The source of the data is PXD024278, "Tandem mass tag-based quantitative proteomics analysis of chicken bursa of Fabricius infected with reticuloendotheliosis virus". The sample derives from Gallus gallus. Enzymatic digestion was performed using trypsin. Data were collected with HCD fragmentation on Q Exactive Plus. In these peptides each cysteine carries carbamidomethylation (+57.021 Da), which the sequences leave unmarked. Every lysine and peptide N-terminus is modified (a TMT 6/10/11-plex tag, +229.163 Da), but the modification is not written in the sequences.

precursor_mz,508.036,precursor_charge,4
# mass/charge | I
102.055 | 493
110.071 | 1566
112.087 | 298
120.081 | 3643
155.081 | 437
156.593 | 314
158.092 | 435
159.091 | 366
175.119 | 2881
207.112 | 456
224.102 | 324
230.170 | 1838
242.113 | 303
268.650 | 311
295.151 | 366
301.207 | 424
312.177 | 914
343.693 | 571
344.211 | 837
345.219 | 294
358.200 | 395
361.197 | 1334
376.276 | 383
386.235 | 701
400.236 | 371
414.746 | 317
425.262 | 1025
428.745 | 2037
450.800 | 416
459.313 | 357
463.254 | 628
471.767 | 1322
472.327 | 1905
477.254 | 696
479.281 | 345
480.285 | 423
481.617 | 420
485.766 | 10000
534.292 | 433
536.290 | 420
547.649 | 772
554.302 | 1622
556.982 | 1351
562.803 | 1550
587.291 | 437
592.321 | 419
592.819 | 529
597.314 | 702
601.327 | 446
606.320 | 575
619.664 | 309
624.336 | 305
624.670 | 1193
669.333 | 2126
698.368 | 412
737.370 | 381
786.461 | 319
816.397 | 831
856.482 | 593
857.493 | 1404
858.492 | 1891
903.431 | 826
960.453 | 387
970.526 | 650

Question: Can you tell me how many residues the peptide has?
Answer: Length: 12 residues.

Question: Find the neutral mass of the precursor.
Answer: 2028.115 Da, calculated as (m/z − 1.00728) × 4.

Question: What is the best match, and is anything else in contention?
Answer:
1) AREELQEKPEWR | 99%

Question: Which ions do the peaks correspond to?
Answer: 175.119 y1, 361.197 y2, 587.291 y4, 601.327 y7^2+, 301.207 b1, 358.200 b4^2+, 414.746 b5^2+, 481.617 b8^3+, 556.982 b10^3+, 158.092 y1-NH3, 592.321 y7-H2O^2+, 592.819 y7-NH3^2+, 698.368 b4-NH3, 534.292 b7-H2O^2+, 102.055 immonium E, 112.087 immonium R-NH3, 159.091 immonium W, 230.170 tag ion
Likely co-fragmented peptide: RGENLGNPGSFDELHR, 4+, precursor 507.51. Ions: 312.177 y2, 425.262 y3, 554.302 y4, 669.333 y5, 816.397 y6, 856.482 b6, 903.431 y7, 960.453 y8, 970.526 b7